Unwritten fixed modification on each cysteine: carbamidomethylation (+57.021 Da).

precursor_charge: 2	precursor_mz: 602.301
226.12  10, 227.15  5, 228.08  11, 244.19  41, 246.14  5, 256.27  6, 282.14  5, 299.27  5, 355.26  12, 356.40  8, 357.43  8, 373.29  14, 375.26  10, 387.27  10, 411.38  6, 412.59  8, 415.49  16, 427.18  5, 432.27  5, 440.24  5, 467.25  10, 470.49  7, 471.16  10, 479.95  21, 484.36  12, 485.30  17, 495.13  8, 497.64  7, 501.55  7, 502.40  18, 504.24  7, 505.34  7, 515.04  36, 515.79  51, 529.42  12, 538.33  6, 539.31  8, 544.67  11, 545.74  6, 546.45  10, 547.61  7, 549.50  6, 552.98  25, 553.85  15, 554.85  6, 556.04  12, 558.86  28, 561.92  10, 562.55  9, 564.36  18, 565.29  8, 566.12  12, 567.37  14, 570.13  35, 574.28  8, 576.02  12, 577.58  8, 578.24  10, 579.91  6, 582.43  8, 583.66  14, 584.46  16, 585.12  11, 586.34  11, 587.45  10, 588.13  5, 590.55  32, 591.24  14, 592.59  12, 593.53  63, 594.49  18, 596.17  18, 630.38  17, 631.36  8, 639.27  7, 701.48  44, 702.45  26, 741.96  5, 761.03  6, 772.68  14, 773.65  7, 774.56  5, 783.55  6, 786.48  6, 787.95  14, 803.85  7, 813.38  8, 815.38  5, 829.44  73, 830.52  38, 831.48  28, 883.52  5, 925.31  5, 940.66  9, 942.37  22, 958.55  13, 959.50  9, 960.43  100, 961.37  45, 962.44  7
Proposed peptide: SSAEGAAKEEPK, 99%
Elemental formula: C49H82N14O21 | Theoretical neutral mass: 1202.5779 Da | Explained intensity: 42% | Protein's organism: Homo sapiens | Precursor neutral mass: 1202.587 Da | Specificity: one end was not made by the enzyme
Peak identities:
228.08 b(3)-H2O
244.19 y(2)
246.14 b(3)
355.26 y(3)-H2O
373.29 y(3)
375.26 b(4)
415.49 y(8)^2
432.27 b(5)
479.95 y(9)^2
485.30 b(6)-H2O or y(4)-NH3
502.40 y(4)
558.86 y(11)^2
574.28 b(7)
593.53 prec-H2O^2
630.38 y(5)
631.36 y(5) M+1
701.48 y(6)
813.38 b(9)-H2O
829.44 y(8)
830.52 y(8) M+1
958.55 y(9)
959.50 y(9) M+1
960.43 b(10)
961.37 b(10) M+1

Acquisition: The sample comes from Homo sapiens. The sample: strain: Calu-3; material: lung epithelial cells. The sample was digested using trypsin. Peptides were fragmented with CID and the spectra were recorded on LTQ Orbitrap Velos. MS2 resolution: low (0.5 m/z tolerance).